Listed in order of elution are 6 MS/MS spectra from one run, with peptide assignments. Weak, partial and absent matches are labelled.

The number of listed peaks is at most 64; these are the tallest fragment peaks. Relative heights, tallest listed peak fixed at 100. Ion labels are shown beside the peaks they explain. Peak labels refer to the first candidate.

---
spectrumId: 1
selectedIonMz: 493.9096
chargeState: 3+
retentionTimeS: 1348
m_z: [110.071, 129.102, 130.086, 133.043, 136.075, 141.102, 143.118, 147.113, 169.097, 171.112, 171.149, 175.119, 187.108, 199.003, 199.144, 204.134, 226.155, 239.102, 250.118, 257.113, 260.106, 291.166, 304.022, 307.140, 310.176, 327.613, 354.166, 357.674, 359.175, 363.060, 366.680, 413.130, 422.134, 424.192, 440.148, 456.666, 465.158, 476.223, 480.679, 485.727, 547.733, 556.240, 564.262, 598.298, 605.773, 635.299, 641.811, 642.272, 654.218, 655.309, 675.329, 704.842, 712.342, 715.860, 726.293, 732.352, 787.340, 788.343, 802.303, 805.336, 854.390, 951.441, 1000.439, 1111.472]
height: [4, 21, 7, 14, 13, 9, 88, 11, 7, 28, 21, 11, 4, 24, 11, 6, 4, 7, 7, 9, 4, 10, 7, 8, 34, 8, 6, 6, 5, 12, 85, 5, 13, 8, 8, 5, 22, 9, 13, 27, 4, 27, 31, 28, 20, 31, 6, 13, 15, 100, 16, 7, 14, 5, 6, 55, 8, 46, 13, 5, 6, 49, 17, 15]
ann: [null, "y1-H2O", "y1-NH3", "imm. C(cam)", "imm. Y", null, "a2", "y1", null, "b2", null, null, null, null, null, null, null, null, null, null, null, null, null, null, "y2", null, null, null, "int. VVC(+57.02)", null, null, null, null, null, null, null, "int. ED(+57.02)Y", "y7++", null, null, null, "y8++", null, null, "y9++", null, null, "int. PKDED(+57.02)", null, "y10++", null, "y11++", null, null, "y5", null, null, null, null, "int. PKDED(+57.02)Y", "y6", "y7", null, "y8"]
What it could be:
  AVVVC(+57.02)PKDED(+57.02)YK | 25%
  AVVVC(+57.02)PKD(+57.02)EDYK | 25%
  AVVVC(+57.02)PKDE(+57.02)DYK | 25%
Same sequence; the site is what is uncertain.

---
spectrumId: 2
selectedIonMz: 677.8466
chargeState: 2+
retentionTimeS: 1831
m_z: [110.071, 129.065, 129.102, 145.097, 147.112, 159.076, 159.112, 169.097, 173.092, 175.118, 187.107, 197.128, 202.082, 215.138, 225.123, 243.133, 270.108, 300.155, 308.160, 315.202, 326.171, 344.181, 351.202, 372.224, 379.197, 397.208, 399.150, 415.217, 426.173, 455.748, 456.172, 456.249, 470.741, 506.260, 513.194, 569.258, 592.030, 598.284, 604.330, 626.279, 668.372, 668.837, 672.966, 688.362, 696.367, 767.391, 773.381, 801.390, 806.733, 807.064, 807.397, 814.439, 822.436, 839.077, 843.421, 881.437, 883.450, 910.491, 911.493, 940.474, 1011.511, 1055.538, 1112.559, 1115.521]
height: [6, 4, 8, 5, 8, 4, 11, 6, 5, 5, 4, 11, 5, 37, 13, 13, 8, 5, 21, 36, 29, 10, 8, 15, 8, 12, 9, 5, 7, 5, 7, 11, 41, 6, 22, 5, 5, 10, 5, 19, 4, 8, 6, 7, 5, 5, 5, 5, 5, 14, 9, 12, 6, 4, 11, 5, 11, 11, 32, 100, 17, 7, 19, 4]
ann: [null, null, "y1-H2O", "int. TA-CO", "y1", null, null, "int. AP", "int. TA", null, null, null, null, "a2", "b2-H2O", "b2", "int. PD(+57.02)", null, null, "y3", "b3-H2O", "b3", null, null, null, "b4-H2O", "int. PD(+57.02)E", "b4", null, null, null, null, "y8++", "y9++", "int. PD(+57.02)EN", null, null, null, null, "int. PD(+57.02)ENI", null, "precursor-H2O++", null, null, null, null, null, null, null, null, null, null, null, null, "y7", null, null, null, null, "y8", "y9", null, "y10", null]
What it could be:
  ELTAPD(+57.02)ENIPAK | 35%
  ELTAPDE(+57.02)NIPAK | 35%
Same sequence; the site is what is uncertain.

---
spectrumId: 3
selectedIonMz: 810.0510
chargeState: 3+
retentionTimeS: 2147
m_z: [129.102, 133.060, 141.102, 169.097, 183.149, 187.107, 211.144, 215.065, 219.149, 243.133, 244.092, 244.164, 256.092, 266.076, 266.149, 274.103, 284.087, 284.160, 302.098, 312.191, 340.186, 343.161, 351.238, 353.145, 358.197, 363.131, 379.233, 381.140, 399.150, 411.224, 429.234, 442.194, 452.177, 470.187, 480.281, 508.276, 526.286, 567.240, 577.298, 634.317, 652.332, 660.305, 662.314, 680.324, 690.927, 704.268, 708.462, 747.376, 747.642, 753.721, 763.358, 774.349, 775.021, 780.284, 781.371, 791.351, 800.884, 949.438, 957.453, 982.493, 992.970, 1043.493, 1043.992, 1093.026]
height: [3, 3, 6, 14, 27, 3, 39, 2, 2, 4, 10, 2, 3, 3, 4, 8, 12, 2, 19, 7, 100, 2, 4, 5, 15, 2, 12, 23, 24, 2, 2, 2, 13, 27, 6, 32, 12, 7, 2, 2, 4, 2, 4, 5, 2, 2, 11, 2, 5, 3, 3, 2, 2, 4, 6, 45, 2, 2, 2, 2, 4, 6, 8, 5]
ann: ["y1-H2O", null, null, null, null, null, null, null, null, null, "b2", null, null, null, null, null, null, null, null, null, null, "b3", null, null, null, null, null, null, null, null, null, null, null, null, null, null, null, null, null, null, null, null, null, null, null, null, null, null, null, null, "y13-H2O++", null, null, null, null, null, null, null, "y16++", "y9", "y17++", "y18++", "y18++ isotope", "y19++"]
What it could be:
  DQVTAQEIFQD(+57.02)NHEDGPTAKK | 20%
  DQVTAQE(+57.02)IFQDNHEDGPTAKK | 10%
Same sequence; the site is what is uncertain.

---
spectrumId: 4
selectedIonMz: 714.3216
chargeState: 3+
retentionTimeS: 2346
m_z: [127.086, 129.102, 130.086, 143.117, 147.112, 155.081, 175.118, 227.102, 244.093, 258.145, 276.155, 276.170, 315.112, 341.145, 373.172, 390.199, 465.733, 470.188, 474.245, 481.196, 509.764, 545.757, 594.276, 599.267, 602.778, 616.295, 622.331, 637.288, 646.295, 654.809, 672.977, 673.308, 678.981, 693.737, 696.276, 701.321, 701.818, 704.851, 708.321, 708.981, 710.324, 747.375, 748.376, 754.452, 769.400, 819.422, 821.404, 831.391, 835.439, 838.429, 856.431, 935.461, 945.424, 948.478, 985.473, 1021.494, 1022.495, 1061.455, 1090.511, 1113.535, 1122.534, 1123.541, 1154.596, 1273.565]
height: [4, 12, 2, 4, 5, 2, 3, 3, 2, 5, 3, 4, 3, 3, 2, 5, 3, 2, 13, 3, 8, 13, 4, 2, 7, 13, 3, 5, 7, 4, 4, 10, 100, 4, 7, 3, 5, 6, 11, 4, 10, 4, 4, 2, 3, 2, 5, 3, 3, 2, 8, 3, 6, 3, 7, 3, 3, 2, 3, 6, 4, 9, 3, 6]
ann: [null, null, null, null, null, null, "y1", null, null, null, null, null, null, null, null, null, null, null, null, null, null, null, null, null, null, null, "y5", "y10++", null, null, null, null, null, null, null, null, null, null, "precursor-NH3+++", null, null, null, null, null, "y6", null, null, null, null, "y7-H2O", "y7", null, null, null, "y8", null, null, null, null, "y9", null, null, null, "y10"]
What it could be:
  YLS(+79.97)LRGPC(+57.02)QESFYNLGR with an M+1 precursor | 70%

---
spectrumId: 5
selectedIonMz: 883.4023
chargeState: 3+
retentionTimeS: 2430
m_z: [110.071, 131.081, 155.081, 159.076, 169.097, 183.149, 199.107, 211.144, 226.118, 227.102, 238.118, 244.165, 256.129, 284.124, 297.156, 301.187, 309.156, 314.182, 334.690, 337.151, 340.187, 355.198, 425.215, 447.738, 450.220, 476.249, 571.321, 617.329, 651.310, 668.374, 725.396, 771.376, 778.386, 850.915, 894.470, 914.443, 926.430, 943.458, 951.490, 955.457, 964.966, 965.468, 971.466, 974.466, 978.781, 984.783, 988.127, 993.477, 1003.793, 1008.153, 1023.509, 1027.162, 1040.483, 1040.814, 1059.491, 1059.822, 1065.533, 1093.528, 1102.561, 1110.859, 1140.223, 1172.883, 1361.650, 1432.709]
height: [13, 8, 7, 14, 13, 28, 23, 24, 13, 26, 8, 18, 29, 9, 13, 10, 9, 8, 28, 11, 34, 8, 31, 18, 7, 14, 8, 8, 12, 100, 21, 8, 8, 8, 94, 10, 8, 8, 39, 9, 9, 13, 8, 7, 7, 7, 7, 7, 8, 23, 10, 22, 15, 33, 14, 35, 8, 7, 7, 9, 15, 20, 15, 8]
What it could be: no confident match

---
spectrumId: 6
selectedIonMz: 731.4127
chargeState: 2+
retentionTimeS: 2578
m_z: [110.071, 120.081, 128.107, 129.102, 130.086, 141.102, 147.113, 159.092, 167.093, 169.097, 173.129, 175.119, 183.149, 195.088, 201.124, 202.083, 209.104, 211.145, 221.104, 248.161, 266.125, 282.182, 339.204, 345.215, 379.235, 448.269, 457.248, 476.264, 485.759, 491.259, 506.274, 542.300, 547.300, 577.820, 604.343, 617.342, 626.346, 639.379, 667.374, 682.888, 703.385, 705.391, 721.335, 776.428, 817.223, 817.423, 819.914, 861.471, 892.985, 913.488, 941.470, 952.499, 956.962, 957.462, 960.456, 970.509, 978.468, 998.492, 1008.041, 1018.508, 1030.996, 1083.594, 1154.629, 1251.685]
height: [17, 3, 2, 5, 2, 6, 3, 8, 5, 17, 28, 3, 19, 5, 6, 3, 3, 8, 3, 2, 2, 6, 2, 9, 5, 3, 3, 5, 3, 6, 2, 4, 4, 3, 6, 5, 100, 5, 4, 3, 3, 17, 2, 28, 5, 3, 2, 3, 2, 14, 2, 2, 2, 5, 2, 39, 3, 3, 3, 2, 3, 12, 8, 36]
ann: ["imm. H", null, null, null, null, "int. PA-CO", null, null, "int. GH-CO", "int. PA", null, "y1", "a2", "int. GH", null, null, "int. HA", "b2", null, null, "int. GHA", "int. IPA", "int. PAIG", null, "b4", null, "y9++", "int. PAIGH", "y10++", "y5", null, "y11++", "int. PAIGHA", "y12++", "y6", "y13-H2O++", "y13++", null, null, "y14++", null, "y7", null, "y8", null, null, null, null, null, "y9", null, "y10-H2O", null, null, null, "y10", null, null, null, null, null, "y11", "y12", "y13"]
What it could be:
  PIPAIGHATLGTASR | 99%
Modified residues: none
Share of listed intensity explained: 75%
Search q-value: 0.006
Order taken from the database: G11-S14

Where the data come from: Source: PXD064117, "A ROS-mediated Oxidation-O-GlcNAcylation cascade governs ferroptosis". Biological source: Homo sapiens. FOXK2 immunoprecipitates digested by S-Trap with trypsin/LysC; OGT gel bands in-gel trypsin digested, C8 ZipTip cleanup. nanoAcquity UPLC C18 nanoLC on Orbitrap Fusion Lumos; HCD-product-dependent EThcD for FOXK2, HCD for OGT. The sample: material: immunoprecipitated FOXK2 protein; extract: FOXK2 immunoprecipitation, S-Trap digest. Proteolytic enzyme: trypsin. How were the spectra acquired? On Orbitrap Fusion Lumos, using HCD.